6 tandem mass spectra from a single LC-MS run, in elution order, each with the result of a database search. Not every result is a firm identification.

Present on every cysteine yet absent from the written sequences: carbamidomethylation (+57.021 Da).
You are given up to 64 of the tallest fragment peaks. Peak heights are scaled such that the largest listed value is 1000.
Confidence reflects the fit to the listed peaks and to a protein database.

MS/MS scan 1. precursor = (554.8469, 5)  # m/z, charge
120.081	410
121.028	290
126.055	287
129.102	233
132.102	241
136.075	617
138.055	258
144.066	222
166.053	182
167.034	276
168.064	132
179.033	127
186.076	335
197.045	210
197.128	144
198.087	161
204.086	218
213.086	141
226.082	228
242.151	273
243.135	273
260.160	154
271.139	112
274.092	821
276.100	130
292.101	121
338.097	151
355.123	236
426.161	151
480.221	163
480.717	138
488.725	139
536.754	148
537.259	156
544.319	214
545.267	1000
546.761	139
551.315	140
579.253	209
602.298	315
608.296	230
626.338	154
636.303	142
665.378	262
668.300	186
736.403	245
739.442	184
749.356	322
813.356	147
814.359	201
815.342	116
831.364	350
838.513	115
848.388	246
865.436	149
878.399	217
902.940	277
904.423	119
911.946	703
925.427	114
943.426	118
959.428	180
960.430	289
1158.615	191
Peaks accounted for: -
Candidates: no confident match

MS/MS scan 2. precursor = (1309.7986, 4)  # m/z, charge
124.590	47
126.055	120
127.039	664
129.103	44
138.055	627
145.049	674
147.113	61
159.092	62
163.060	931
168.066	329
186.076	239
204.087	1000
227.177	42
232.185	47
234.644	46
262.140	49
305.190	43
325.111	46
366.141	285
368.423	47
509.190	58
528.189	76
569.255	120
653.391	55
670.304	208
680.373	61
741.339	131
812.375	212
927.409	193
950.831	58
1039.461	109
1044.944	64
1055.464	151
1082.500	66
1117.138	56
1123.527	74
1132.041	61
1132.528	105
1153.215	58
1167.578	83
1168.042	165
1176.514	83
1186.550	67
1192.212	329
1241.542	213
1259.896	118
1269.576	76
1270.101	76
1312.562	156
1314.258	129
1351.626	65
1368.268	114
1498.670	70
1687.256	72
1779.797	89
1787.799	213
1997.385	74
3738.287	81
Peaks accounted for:
y1 +K	147.113
y2 +D	262.140
y5 +GSY	569.255
y6 +T	670.304
y7 +A	741.339
y8 +A	812.375
y9 +D	927.409
y10 +Q	1055.464
y11 +W	1241.542
y12 +A	1312.562
y14 +SV	1498.670
b2 +LL	227.177
b7	680.373
b24++	1351.626
y1-H2O	129.103
oxonium HexNAc fragment	138.055
oxonium HexNAc-2H2O	168.066
oxonium HexNAc-H2O	186.076
oxonium HexNAc	204.087
oxonium HexHexNAc	366.141
oxonium Hex2HexNAc	528.189
Y1+++	1192.212
Y2+++	1259.896
Y1++	1787.799
imm. W	159.092
Candidates: {"LLSASAHQN(+1864.63)VTYHCYQSVAWQDAATGSYDK": "90%"}
Theoretical neutral mass: 5235.1655 Da; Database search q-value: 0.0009

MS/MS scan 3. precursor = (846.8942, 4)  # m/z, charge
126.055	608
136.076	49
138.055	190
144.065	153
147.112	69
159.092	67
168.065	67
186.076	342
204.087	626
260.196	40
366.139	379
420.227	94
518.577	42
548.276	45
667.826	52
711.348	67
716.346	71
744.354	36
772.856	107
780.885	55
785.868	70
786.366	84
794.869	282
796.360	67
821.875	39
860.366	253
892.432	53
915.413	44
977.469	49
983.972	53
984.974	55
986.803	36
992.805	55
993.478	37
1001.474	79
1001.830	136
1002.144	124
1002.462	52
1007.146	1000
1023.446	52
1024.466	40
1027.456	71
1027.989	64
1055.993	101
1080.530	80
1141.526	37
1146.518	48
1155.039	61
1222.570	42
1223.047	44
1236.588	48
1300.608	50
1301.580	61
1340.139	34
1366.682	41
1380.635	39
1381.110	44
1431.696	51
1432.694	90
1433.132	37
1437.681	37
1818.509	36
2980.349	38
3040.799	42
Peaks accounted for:
y1 +K	147.112
y2 +L	260.196
y3 +C	420.227
y4 +Q	548.276
y5 +Y	711.348
y12++	667.826
y13 +P	1431.696
y13++	716.346
y19++	1080.530
b6	860.366
b11++	744.354
b12++ +T	794.869
b16++	983.972
b18++ +SG	1055.993
b20++ +PT	1155.039
b21++ +Y	1236.588
b22++ +Q	1300.608
b23++ +C	1380.635
y7-NH3	892.432
b12-H2O++	785.868
b12-NH3++	786.366
b20-NH3++	1146.518
oxonium HexNAc fragment	138.055
oxonium HexNAc fragment	144.065
oxonium HexNAc-2H2O	168.065
oxonium HexNAc-H2O	186.076
oxonium HexNAc	204.087
oxonium HexHexNAc	366.139
Y0+++	1007.146
imm. Y	136.076
imm. W	159.092
Candidates: {"RWELCDIPRCTTPPPSSGPTYQCLK with O-linked sugar of composition HexNAc1Hex1 (+365.132 Da) (unlocalised)": "90%"}

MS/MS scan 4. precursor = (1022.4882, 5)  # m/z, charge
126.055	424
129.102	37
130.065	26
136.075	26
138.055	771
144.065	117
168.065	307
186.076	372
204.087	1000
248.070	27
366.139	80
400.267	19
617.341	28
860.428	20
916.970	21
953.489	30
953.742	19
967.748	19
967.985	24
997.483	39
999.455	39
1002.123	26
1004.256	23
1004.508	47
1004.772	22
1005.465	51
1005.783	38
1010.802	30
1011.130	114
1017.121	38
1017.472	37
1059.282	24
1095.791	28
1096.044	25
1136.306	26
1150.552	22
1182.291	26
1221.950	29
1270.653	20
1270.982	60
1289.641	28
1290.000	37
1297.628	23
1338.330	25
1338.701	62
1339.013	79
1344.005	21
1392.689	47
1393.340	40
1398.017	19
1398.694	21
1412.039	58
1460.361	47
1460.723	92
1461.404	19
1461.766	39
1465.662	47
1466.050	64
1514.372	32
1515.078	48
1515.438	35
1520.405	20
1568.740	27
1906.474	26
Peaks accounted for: -
Candidates: none found

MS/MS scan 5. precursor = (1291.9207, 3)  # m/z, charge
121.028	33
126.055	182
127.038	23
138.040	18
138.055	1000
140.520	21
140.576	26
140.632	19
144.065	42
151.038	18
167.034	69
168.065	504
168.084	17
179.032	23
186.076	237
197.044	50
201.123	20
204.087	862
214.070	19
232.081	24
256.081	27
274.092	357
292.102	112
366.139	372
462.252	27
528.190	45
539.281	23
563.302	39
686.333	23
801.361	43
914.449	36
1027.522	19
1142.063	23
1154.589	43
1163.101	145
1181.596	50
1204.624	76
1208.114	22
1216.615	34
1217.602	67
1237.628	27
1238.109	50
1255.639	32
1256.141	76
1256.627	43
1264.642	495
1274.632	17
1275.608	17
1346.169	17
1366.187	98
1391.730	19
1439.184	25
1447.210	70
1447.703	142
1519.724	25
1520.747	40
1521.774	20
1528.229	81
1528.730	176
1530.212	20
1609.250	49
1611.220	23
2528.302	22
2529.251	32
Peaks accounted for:
y4	462.252
y5 +T	563.302
b6	686.333
b7 +D	801.361
b8 +I	914.449
b9 +L	1027.522
b12 +HQV	1391.730
b13 +E	1520.747
b5-H2O	539.281
b11-H2O	1274.632
b11-NH3	1275.608
a2	201.123
oxonium HexNAc fragment	138.055
oxonium HexNAc fragment	144.065
oxonium HexNAc-2H2O	168.065
oxonium HexNAc-H2O	186.076
oxonium HexNAc	204.087
oxonium NeuAc-H2O	274.092
oxonium NeuAc	292.102
oxonium HexHexNAc	366.139
oxonium Hex2HexNAc	528.190
Y0++	1163.101
Y1++	1264.642
Y2++	1366.187
Y3++	1447.210
Y4++	1528.229
Y5++	1609.250
Y1	2528.302
Y3++ isotope	1447.703
Y4++ isotope	1528.730
Candidates: {"DLQSLEDILHQVEN(+1548.54)KTSEVK": "90%"}
Theoretical neutral mass: 3872.7308 Da; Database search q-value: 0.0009

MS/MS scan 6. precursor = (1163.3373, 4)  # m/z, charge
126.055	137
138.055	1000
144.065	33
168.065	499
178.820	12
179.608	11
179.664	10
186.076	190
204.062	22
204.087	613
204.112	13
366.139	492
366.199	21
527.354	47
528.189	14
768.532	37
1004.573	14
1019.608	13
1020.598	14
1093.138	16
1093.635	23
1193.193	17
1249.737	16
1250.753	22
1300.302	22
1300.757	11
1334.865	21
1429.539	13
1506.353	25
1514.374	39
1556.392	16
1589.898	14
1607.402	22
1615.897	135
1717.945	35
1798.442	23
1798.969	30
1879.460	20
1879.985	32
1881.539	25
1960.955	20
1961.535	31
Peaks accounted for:
y5	527.354
y7 +LK	768.532
y18++	1019.608
y19++ +F	1093.138
y21++ +SL	1193.193
y22++ +L	1249.737
oxonium HexNAc fragment	138.055
oxonium HexNAc fragment	144.065
oxonium HexNAc-2H2O	168.065
oxonium HexNAc-H2O	186.076
oxonium HexNAc	204.087
oxonium HexHexNAc	366.139
oxonium Hex2HexNAc	528.189
Y0++	1514.374
Y1++	1615.897
y19++ isotope	1093.635
Candidates: {"VSN(+1622.58)QTLSLFFTVLQDVPVRDLKPAIVK": "90%"}
Theoretical neutral mass: 4649.2985 Da; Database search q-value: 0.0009

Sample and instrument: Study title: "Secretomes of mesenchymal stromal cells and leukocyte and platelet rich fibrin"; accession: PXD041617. Origin (species): Homo sapiens. Sample conditions: material: L-PRF conditioned medium; extract: conditioned medium, 3 kDa ultrafiltration. Digested with trypsin. Acquired on LTQ Orbitrap Elite with HCD.